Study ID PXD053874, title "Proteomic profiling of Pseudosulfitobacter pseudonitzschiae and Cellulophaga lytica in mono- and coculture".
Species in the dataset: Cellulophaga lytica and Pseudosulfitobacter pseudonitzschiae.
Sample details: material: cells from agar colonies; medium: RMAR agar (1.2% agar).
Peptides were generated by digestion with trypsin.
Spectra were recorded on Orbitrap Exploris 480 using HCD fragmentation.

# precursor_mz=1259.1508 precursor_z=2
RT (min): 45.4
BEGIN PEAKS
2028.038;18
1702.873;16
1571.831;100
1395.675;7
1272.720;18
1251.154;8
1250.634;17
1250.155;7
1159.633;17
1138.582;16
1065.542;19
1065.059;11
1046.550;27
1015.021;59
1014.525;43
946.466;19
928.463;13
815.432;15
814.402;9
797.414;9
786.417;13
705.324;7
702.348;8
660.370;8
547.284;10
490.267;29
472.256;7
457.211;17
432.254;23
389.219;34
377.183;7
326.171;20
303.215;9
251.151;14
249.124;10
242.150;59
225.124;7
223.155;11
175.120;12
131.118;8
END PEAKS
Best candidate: IQFTPDLMPSDILGSEILDEKR - 0.99
Mods: none
Theoretical neutral mass: 2516.2832 Da
Explained intensity: 88%
Backbone bonds with an ion: 14 of 21
Protein: ATPase associated with various cellular activities AAA_3 (Celly_0467, F0R9I0)
Protein positions: 73-94
Protein's organism: Cellulophaga lytica
Residues the ladder does not order: I1-Q2, P5-D6, P9-D11, G14-I17
Fragment ions: y1 175.120; b2-NH3 225.124; b2 242.150; internal-FT 249.124; y2 303.215; internal-PDL 326.171; internal-QFT 377.183; b3 389.219; y3 432.254; internal-PDLM 457.211; b4-H2O 472.256; b4 490.267; y4 547.284; y5 660.370; b6 702.348; y14++ 786.417; b7-H2O 797.414; b7 815.432; b8-H2O 928.463; b8 946.466; y18++ 1014.525; y18++ 13C 1015.021; y9 1046.550; y20++ 1138.582; y10 1159.633; prec-H2O++ 1250.155; prec-NH3++ 1250.634; y11 1272.720; y14 1571.831; y15 1702.873; y18 2028.038